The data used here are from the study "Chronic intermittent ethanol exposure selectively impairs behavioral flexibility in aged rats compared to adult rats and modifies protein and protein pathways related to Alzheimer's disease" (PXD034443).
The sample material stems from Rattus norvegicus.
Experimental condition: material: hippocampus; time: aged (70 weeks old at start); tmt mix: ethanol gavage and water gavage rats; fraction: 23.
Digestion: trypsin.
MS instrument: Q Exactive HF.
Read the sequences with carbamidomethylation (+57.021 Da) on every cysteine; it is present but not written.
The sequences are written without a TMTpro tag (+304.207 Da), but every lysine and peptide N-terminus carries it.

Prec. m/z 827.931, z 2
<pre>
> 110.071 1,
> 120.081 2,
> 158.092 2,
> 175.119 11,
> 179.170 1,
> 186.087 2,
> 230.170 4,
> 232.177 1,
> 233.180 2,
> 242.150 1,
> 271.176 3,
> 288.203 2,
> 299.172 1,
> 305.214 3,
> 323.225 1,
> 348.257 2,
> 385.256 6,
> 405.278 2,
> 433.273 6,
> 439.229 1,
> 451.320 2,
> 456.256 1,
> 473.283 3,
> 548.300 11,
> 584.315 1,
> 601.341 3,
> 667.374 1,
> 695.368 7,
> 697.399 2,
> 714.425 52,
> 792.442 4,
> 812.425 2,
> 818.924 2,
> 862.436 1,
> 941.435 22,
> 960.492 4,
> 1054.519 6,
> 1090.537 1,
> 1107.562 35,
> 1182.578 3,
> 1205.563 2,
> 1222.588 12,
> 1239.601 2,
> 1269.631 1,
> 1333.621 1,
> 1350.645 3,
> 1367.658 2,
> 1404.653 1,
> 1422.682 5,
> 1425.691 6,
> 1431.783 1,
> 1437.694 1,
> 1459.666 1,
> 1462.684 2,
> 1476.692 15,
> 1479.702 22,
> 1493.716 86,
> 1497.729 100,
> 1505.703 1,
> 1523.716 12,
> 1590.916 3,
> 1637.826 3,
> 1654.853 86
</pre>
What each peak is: 175.119 is y1 +R | 288.203 is y2 +L | 473.283 is y4 +GQ | 601.341 is y5 +Q | 714.425 is y6 +L | 960.492 is y8 +MD | 1107.562 is y9 +F | 1222.588 is y10 +D | 433.273 is b1 +Q | 548.300 is b2 +D | 695.368 is b3 +F | 941.435 is b5 +MD | 1054.519 is b6 +L | 1182.578 is b7 +Q | 1239.601 is b8 +G | 1367.658 is b9 +Q | 158.092 is y1-NH3 | 271.176 is y2-NH3 | 456.256 is y4-NH3 | 584.315 is y5-NH3 | 697.399 is y6-NH3 | 812.425 is y7-NH3 | 1090.537 is y9-NH3 | 1205.563 is y10-NH3 | 405.278 is a1 | 667.374 is a3 | 818.924 is prec-H2O++ | 1654.853 is prec | 299.172 is int(LQG) | 120.081 is Imm-F | 305.214 is tag ion
Proposed sequence: QDFMDLQGQLR
Confidence: 0.99
Mods: only the fixed ones; Matched intensity: 49%; Bond coverage: 9 of 10; Taxon: Rattus norvegicus; Observed mass: 1653.847 Da